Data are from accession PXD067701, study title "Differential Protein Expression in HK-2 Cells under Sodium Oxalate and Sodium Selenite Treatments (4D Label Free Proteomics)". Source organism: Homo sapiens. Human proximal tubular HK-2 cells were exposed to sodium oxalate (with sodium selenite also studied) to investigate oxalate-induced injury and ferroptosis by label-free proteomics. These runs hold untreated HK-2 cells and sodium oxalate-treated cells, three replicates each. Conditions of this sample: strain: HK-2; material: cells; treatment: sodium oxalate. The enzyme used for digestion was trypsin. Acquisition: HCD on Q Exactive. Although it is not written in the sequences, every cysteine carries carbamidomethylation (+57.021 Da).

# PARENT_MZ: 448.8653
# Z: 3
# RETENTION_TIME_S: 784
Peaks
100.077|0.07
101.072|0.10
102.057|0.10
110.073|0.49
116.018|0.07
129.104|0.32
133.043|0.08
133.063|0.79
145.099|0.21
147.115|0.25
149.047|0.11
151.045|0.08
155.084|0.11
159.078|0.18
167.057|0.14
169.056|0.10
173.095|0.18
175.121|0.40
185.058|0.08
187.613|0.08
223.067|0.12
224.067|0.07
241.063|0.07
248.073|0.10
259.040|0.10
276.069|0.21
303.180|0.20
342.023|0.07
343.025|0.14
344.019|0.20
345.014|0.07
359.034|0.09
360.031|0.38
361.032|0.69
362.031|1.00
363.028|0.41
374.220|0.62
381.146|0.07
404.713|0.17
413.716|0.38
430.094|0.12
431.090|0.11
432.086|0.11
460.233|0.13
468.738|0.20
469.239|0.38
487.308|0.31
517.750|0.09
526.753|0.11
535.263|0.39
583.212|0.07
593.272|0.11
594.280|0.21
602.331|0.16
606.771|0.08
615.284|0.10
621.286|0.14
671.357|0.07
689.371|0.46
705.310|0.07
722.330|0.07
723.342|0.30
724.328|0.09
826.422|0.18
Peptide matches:
1) DCDQHSDIAQR (prob. 99%)
PTMs: only the fixed ones
Chemical formula: C51H81N19O22S
Calculated mass: 1343.5524 Da
Precursor error: +16.1 ppm
Cleavages seen: 9 of 10
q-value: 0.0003
Species: Homo sapiens
Annotated peaks: 101.072 immonium Q, 110.073 immonium H, 175.121 y1, 187.613 y3²⁺, 248.073 a2, 276.069 b2, 303.180 y2, 374.220 y3, 404.713 y7-H2O²⁺, 413.716 y7²⁺, 468.738 y8-H2O²⁺, 469.239 y8-NH3²⁺, 487.308 y4, 526.753 y9-NH3²⁺, 535.263 y9²⁺, 602.331 y5, 606.771 y10-NH3²⁺, 615.284 y10²⁺, 671.357 y6-H2O, 689.371 y6, 826.422 y7